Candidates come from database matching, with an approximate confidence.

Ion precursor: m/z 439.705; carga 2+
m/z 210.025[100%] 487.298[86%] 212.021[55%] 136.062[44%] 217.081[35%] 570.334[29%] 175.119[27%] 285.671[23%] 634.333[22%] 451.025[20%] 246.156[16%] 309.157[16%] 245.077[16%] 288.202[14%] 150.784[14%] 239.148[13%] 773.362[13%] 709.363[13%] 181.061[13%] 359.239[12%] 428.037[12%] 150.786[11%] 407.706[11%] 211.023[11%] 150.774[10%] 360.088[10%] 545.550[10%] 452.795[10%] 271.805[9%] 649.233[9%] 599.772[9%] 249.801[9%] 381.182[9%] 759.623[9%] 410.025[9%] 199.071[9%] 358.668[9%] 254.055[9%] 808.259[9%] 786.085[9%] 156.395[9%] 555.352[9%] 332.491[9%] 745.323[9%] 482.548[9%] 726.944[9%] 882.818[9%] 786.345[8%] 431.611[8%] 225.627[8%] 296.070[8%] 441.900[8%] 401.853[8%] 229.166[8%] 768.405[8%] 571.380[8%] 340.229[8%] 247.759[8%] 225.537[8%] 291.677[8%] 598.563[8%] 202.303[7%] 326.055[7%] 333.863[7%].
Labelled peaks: 175.119: y1; 217.081: a2; 245.077: b2; 246.156: y2; 309.157: y6-NH3(2+); 359.239: y3; 407.706: parent-CH4SO(2+); 487.298: y5; 570.334: y6-CH4SO; 634.333: y6
What it could be: {"DEM(ox)GALAR": "near certain"}
Formula: C34H59N11O14S; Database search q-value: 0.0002; Taxon: Chlamydomonas reinhardtii; Order not fixed by the main ion series: D1-E2, G4-A5

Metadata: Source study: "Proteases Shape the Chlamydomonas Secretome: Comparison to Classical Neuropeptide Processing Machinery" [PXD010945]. This sample is of Chlamydomonas reinhardtii origin. Sample conditions: material: soluble secretome of mating gametes; extract: SDS-PAGE gel slice, tryptic digest. Proteins were digested with trypsin. The measurements were made on Orbitrap Fusion.